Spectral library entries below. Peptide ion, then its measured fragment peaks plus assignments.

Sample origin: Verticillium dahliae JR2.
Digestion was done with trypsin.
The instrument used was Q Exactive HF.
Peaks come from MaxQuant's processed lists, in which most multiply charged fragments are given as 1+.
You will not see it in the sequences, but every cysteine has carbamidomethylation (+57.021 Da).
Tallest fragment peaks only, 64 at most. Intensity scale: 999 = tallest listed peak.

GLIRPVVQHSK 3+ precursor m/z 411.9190
143.118 999 a2+
1063.636 499 y9+
86.097 448 Imm-L/I
110.072 267 Imm-H
234.145 214 y2+
1045.621 182 y9-H2O+
253.166 167
693.440 166
636.420 155 b6+
171.113 127 b2+
129.102 118 y1-H2O+
371.203 109 y3+
794.445 90 y7+
270.193 84 int. IR
917.530 72
147.112 71 y1+
175.119 70
101.071 69 Imm-Q
608.423 64 a6+
225.098 64 int. HS
482.236 63 y4-NH3+
830.491 56
415.752 54
353.193 53 y3-H2O+
598.329 50 y5+
440.297 50 b4+
136.076 49
475.780 47 y8++
499.262 46 y4+
216.134 46 y2-H2O+
269.178 46 b5++
249.098 45
565.384 42
248.114 41
130.087 39 y1-NH3+
129.066 38
212.102 38
438.317 38
893.483 37
602.358 36
473.319 36
127.087 35
481.251 33 y4-H2O+
482.308 31
1027.605 21
730.424 20
368.862 19
466.310 19 int. IRPV
863.546 19 b8+
802.504 19
250.120 18
157.134 18
445.272 18
504.266 18
266.123 16 int. QH
304.716 16
357.201 15
115.087 15
224.459 15
169.134 15
220.652 14 b4++
197.164 14
522.307 14
648.340 13
Chance of being right: 99%

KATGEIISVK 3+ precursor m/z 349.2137
86.097 999 Imm-L/I
333.213 475 y3+
147.113 451 y1+
446.297 420 y4+
84.081 412 Imm-K-NH3
487.252 336 b5+
129.102 309 y1-H2O+
130.086 189 y1-NH3+
417.247 186
288.202 173
159.113 170 int. SV-CO
600.337 141 b6+
175.119 126
246.182 120 y2+
102.055 114 Imm-E
120.081 105
531.274 103
84.045 91 Imm-E-H2O
187.107 84 int. SV
358.207 80 b4+
200.139 72 b2+
288.118 71 int. TGE
469.240 68 b5-H2O+
399.233 55
201.123 53 int. IS
572.338 52 a6+
222.650 34
199.180 33 int. II-CO
459.256 32 a5+
516.309 32
315.203 30 y3-H2O+
88.040 29
141.102 28
359.154 28 int. ATGE
130.050 27
74.061 26 y1++
187.070 26 int. GE
582.319 25 b6-H2O+
277.669 23
213.123 23
340.196 22 b4-H2O+
155.118 21
513.268 20
554.328 20
222.628 19
301.187 19 b3+
428.289 19 y4-H2O+
173.128 18 int. IS-CO
227.176 18 int. II
559.374 17
197.128 17
401.199 17
282.179 16
136.076 15
126.305 15
131.716 15
341.177 15
171.112 15
172.144 15 a2+
1088.824 14
73.874 14
84.121 14
80.875 13
570.928 13
Chance of being right: 99%

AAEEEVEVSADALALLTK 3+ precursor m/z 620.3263
545.366 999 y5+
844.514 939 y8+
1002.584 667 y10+
658.453 658 y6+
729.489 496 y7+
248.161 493 y2+
915.548 414 y9+
758.328 390 b7+
474.330 347 y4+
361.245 338 y3+
259.092 330 int. EE
274.104 328 int. SAD
629.277 314 b6+
530.208 312 b5+
371.192 297 int. ADAL
229.119 281 int. EV
159.077 258 int. SA
143.082 205 b2+
129.103 196 y1-H2O+
147.113 192 y1+
201.124 189 int. EV-CO
358.161 110 int. EEV
401.167 100 b4+
272.125 99 b3+
157.134 99 int. AL-CO
1569.262 96
131.082 94 int. SA-CO
330.130 91 int. AEE
388.134 85 int. EEE
759.319 81
469.191 81
300.156 78 int. DAL
241.082 77 int. EE-H2O
487.202 76 int. EEEV
857.399 76 b8+
185.129 74 int. AL
298.142 74
370.126 71 int. EEE-H2O
584.256 71
169.098 67 int. VS-H2O
340.150 66 int. EEV-H2O
353.178 65
502.215 65 a5+
187.071 64 int. AD
351.608 63
611.271 62 b6-H2O+
399.263 61 int. ALLT
187.109 59 int. VS
1341.450 59
171.693 59
335.557 58
230.150 57 y2-H2O+
187.927 56
173.092 52
175.119 49
Chance of being right: 99%

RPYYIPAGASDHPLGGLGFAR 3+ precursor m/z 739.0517
2215.143 999 p+
887.510 735 y9+
1191.580 435 b11+
677.373 202 y7+
2197.133 199
790.457 114 y8+
1300.645 111 a12+
693.373 103 b5+
664.823 101 b12++
1328.638 92 b12+
1024.570 72 y10+
1522.777 69 y16+
786.411 68
1006.560 45
183.150 41 int. IP-CO
175.119 41 y1+
1000.542 39
450.241 36
1425.696 35 b13+
1822.932 33 b18+
989.520 32 b9+
1174.558 30 b11-NH3+
157.109 29 y1-H2O+
959.530 29
1076.557 29 b10+
1310.622 28 b12-H2O+
620.352 28 y6+
1282.634 27
1538.776 25 b14+
1310.656 24
918.492 22
499.218 22 int. PAGASD
274.119 22
316.166 21
1119.601 21
225.098 20
1163.599 20
424.185 19 int. PYY
1510.779 19 a14+
246.125 19
211.144 18 int. IP
734.043 18
861.455 18 b7+
2180.106 18
1969.014 17
235.120 17 int. HP
958.520 17
261.124 16 int. PY
1742.936 16
860.440 16
1093.583 15
580.288 15 b4+
719.376 15
961.523 15 a9+
843.436 14
901.449 14 b8-NH3+
169.097 14 int. PA
608.279 14
1030.539 14
1100.587 13
870.486 13 y9-NH3+
918.479 13 b8+
479.227 13
1652.836 12
Chance of being right: 99%